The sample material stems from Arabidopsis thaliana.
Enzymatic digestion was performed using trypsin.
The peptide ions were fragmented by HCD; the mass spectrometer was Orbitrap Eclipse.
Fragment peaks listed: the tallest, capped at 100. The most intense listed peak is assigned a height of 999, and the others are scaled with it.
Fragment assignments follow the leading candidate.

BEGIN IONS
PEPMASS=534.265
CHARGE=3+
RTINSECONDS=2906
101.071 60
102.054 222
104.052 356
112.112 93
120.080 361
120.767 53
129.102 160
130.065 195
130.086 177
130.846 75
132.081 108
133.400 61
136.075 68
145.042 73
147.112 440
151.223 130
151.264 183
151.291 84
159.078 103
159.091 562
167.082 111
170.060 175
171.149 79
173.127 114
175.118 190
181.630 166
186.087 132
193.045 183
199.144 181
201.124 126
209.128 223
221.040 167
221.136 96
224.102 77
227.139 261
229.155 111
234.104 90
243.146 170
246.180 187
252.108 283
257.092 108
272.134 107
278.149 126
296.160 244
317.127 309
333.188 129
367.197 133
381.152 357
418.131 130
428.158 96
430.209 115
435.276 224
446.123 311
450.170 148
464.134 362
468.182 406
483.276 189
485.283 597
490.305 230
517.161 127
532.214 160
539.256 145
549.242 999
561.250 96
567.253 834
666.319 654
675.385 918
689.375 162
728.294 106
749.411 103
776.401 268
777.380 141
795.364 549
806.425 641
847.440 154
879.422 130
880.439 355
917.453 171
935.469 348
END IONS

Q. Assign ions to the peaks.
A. {"101.071": "imm Q", "102.054": "imm E", "104.052": "imm M", "129.102": "y1-H2O", "130.086": "y1-NH3", "147.112": "y1", "171.149": "int(VV-CO)", "186.087": "int(GQ)", "199.144": "int(VV)", "229.155": "y2-NH3", "246.180": "y2", "252.108": "b2", "317.127": "int(MGQ)", "381.152": "b3", "430.209": "int(GQML)", "450.170": "b4-H2O", "468.182": "b4", "490.305": "y4", "539.256": "a5", "549.242": "b5-H2O", "567.253": "b5", "666.319": "b6", "675.385": "y6", "795.364": "b7", "806.425": "y7", "917.453": "y8-H2O", "935.469": "y8"}

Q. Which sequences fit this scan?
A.
#1 NHESVVEMGQMLVK (99%)

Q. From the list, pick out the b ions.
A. b2, b3, b4, b5, b6 and b7.

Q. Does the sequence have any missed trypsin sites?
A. None were missed.

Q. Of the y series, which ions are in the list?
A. y1, y2, y4, y6, y7 and y8.